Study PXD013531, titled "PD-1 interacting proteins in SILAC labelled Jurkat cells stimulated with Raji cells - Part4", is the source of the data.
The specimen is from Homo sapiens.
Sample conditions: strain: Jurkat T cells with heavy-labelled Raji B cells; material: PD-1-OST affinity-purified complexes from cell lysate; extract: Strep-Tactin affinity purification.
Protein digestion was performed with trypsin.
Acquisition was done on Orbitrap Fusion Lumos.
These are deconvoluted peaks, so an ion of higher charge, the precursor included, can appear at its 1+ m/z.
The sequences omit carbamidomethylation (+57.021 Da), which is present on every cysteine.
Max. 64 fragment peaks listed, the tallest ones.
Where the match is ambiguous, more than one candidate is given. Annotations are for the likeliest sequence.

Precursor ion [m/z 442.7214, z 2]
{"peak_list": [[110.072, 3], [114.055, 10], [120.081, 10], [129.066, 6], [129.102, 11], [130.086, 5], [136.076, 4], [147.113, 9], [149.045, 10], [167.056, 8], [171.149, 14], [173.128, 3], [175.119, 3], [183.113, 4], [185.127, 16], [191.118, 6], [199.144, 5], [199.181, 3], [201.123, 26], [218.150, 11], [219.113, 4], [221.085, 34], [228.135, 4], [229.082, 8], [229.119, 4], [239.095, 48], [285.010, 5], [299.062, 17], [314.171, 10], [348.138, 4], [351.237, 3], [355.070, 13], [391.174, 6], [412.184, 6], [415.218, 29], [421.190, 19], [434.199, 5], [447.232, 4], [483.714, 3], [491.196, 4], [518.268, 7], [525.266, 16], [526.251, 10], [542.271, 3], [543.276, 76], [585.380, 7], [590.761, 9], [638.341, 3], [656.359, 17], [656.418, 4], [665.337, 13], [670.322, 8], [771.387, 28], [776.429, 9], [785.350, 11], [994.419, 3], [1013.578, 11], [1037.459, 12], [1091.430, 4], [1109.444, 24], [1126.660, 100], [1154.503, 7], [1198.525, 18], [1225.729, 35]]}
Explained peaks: y1 (147.113), y5 (543.276), y6 (656.359), y7 (771.387), b1 (114.055), b2 (229.082), y1-H2O (129.102), y1-NH3 (130.086), y5-H2O (525.266), y5-NH3 (526.251), a3 (314.171)
Candidate peptides: {"(+42.01)-ADLDSPPK": "fairly high, 95%"}
PTMs: acetylation on the N-terminus
Chemical formula: C38H61N9O15
Theoretical neutral mass: 883.4287 Da
Error: -0.5 ppm
Matched intensity: 24%
Bond coverage: 4 of 7
Protein's organism: Homo sapiens
Precursor neutral mass: 883.428 Da
Residues the ladder does not order: D4-P7